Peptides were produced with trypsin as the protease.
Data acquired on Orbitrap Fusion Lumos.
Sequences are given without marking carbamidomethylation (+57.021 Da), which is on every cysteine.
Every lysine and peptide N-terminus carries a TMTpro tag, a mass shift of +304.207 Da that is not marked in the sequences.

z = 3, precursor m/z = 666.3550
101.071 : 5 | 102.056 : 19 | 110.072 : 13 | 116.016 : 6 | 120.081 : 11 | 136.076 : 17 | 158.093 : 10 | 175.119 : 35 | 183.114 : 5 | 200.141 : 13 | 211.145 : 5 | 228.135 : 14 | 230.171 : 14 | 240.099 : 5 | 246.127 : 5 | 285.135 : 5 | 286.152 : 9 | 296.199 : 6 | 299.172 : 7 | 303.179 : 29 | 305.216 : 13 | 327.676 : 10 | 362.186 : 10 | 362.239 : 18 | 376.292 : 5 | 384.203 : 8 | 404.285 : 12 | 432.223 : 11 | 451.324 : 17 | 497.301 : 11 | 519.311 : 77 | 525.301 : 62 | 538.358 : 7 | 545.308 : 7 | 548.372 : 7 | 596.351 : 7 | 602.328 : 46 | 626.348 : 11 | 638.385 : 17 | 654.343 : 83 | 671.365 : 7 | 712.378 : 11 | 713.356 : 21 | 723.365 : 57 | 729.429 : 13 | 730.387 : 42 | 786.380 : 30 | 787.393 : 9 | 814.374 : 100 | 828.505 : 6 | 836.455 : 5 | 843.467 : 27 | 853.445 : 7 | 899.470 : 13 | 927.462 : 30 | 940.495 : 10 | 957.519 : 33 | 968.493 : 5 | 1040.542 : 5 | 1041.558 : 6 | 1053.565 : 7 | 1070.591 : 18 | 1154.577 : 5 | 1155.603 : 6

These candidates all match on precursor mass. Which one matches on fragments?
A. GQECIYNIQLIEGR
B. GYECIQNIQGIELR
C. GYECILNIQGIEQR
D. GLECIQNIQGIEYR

Option C: GYECILNIQGIEQR. Matched fragment ions of the b and y series: 3 for A, 8 for B, 16 for C and 2 for D.

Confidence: firm, 99%
Assignments: 101.071 [immonium Q] | 102.056 [immonium E] | 136.076 [immonium Y] | 158.093 [y1-NH3+] | 175.119 [y1+] | 200.141 [internal LN-CO] | 228.135 [internal LN] | 286.152 [y2-NH3+] | 299.172 [internal IQG] | 303.179 [y2+] | 305.216 [cleaved tag] | 362.239 [b1+] | 432.223 [y3+] | 497.301 [a2+] | 525.301 [b2+] | 545.308 [y4+] | 602.328 [y5+] | 626.348 [a3+] | 654.343 [b3+] | 712.378 [y6-H2O+] | 713.356 [y6-NH3+] | 730.387 [y6+] | 786.380 [a4+] | 814.374 [b4+] | 843.467 [y7+] | 899.470 [a5+] | 927.462 [b5+] | 940.495 [y8-NH3+] | 957.519 [y8+] | 1040.542 [b6+] | 1053.565 [y9-NH3+] | 1070.591 [y9+] | 1154.577 [b7+]